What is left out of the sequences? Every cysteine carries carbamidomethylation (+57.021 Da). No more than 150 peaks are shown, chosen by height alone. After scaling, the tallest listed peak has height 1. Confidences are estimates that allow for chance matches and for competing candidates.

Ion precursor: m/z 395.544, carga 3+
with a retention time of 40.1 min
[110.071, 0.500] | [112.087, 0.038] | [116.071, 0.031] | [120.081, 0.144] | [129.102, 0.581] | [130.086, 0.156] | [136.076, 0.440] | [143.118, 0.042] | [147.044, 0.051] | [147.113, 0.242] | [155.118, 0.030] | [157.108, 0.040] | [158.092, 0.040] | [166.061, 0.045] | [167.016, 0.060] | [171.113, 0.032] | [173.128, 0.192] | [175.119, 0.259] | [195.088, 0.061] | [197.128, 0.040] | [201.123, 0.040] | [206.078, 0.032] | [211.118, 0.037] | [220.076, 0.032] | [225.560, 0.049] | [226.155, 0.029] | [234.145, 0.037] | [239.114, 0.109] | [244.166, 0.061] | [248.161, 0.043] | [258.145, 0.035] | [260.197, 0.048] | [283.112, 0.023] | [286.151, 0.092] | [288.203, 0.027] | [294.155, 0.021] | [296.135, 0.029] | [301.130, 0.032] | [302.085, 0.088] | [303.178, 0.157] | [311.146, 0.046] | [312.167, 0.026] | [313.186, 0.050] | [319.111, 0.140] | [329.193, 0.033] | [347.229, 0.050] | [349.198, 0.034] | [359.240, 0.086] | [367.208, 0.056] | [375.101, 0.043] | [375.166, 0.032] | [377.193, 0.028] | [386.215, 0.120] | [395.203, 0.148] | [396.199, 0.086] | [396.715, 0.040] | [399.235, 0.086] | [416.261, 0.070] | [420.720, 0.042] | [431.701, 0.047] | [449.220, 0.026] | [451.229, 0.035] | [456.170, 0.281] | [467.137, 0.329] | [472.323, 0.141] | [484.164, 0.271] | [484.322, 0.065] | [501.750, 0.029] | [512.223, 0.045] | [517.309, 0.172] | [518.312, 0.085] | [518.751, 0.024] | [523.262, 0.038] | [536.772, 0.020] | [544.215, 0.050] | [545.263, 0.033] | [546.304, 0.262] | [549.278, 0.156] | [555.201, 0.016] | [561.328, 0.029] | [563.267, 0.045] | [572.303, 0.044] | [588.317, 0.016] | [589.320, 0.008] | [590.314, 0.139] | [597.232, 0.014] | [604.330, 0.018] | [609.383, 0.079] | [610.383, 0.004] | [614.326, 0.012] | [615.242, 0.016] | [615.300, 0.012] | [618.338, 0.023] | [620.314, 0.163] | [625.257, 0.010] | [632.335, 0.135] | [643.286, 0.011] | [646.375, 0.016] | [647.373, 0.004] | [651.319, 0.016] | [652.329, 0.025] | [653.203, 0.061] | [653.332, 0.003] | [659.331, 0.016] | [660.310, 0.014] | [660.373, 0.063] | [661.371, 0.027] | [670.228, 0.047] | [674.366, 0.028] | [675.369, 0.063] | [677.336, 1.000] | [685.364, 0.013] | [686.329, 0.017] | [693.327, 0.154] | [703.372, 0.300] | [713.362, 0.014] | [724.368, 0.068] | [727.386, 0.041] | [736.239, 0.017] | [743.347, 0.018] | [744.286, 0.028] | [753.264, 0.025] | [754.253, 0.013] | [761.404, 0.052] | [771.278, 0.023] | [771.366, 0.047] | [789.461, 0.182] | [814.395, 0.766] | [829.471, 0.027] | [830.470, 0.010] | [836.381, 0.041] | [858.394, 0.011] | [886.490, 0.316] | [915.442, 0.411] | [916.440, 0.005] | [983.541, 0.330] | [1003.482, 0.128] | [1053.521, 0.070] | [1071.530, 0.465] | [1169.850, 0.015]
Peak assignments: y1 (175.119) | y3 (329.193) | y4 (386.215) | y5 (549.278) | y6 (620.314) | y7 (677.336) | y8 (814.395) | y9 (915.442) | y11 (1071.530) | b2 (171.113) | y1-18 (157.108) | y1-17 (158.092) | y3-17 (312.167) | y7-17 (660.310) | y9-18^2 (449.220) | y11-18 (1053.521) | b7-18 (618.338) | a2 (143.118) | GVT internal (258.145) | THG internal (296.135) | YGPG internal (375.166) | GVTH internal (395.203) | immonium H (110.071) | immonium R-17 (112.087) | immonium Y (136.076) | y9 M+1 (916.440)
Putative peptide: IGVTHGAYGPGR 99%
Mods: none | Share of listed intensity explained: 37% | Bonds covered: 10 of 11 | Stretches of unproven order: P10-G11

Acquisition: Digested with trypsin. Instrument used: Orbitrap Exploris 480.